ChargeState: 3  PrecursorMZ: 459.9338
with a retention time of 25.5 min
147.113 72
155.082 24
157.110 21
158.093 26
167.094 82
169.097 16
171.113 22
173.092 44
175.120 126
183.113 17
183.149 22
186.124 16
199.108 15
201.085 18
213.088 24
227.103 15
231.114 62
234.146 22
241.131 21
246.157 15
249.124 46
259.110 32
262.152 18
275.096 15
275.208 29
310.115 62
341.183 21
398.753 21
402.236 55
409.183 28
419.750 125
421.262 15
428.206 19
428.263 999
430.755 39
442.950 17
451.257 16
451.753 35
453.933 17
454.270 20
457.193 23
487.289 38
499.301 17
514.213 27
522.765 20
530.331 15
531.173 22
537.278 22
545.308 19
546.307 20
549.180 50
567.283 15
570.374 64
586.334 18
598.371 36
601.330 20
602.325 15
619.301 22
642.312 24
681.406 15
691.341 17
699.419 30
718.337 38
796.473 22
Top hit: H(cam)DVKPTLKPASK, 0.30; or HD(cam)VKPTLKPASK, 0.05; or (cam)-HDVKPTLKPASK, 0.05
Same sequence; the site is what is uncertain.
Fragment matches (top candidate): 167.09 (a1), 147.11 (y1), 310.12 (b2), 402.24 (y4), 409.18 (b3), 234.15 (y2), 537.28 (b4), 454.27 (precursor-H2O+++ isotope), 453.93 (precursor-H2O+++), 421.26 (y8++), 530.33 (y5)

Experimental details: Sample organism: Bombyx mori. Conditions of this sample: material: whole animal; time: pupa, day 3 post-pupation; stage: pupa. Digestion: trypsin. Setup: Orbitrap Exploris 480, HCD.